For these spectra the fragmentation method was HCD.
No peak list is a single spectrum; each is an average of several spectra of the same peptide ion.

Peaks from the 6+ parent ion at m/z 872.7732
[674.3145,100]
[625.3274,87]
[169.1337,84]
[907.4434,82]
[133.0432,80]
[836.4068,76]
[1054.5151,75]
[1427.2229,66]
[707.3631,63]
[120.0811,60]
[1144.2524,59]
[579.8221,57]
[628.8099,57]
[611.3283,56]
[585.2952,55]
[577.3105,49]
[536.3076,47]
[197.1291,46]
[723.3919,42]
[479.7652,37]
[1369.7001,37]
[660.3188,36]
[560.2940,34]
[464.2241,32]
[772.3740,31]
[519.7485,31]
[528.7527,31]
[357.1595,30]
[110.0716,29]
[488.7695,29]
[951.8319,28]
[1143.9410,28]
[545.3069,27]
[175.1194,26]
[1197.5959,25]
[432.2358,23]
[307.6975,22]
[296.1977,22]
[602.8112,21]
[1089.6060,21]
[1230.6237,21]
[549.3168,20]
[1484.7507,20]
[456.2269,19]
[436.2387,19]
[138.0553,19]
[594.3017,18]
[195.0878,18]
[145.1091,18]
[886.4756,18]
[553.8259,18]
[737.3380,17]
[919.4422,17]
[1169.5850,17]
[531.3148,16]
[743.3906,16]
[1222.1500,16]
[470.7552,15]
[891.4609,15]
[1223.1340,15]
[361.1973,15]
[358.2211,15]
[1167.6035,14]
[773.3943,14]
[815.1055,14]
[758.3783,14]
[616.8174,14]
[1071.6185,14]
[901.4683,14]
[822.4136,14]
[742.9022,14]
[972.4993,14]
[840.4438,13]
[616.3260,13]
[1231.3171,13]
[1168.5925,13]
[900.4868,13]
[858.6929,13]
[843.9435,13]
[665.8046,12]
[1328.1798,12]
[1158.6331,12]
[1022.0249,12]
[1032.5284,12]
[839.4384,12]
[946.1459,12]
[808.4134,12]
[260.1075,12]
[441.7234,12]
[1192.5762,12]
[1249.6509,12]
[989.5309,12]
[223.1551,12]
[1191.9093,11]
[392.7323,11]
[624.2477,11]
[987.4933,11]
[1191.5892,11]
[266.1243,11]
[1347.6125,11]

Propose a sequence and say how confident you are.
[+144.1021]-QK[+144.1021]S[+79.9663]TSSSLC[+57.0215]PVVC[+57.0215]PTAGHIPTPDK[+144.1021]EGK[+144.1021]EVDTTLFAEFQAWR
P(correct): 85%
Close rivals: [+144.1021]-QK[+144.1021]ST[+79.9663]SSSLC[+57.0215]PVVC[+57.0215]PTAGHIPTPDK[+144.1021]EGK[+144.1021]EVDTTLFAEFQAWR (10%)
These differ only in where the modification sits.

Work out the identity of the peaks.
m/z 175.1194: y1+ +R
m/z 361.1973: y2+ +W
m/z 432.2358: y3+ +A
m/z 560.2940: y4+ +Q
m/z 707.3631: y5+ +F
m/z 836.4068: y6+ +E
m/z 907.4434: y7+ +A
m/z 1054.5151: y8+ +F
m/z 1167.6035: y9+ +L
m/z 1369.7001: y11+ +TT
m/z 1484.7507: y12+ +D
m/z 1222.1500: y18++
m/z 815.1055: y18+++
m/z 1328.1798: y20++ +PD
m/z 1427.2229: y22++ +PT
m/z 951.8319: y22+++
m/z 989.5309: y23+++ +I
m/z 1143.9410: y28+++
m/z 987.4933: b6+
m/z 594.3017: b8++ +SL
m/z 1347.6125: b9+ +C[+57.0215]
m/z 674.3145: b9++
m/z 772.3740: b11++ +PV
m/z 307.6975: b3-H3PO4++
m/z 358.2211: b4-H3PO4++
m/z 441.7234: b5-H2O++
m/z 488.7695: b7-H3PO4++
m/z 528.7527: b7-H2O++
m/z 1089.6060: b8-H3PO4+
m/z 1169.5850: b8-H2O+
m/z 545.3069: b8-H3PO4++
m/z 585.2952: b8-H2O++
m/z 1249.6509: b9-H3PO4+
m/z 625.3274: b9-H3PO4++
m/z 665.8046: b9-NH3++
m/z 723.3919: b11-H3PO4++
m/z 901.4683: b14-H3PO4++
m/z 169.1337: PV-CO internal
m/z 195.0878: GH internal
m/z 197.1291: PV internal
m/z 260.1075: VC[+57.0215] internal
m/z 266.1243: AGH internal
m/z 296.1977: PVV internal
m/z 357.1595: C[+57.0215]PV internal
m/z 456.2269: C[+57.0215]PVV internal
m/z 464.2241: PTAGH internal
m/z 577.3105: PTAGHI internal
m/z 110.0716: imm H
m/z 120.0811: imm F
m/z 133.0432: imm C(cam)
m/z 145.1091: tag ion
m/z 1168.5925: y9+ iso1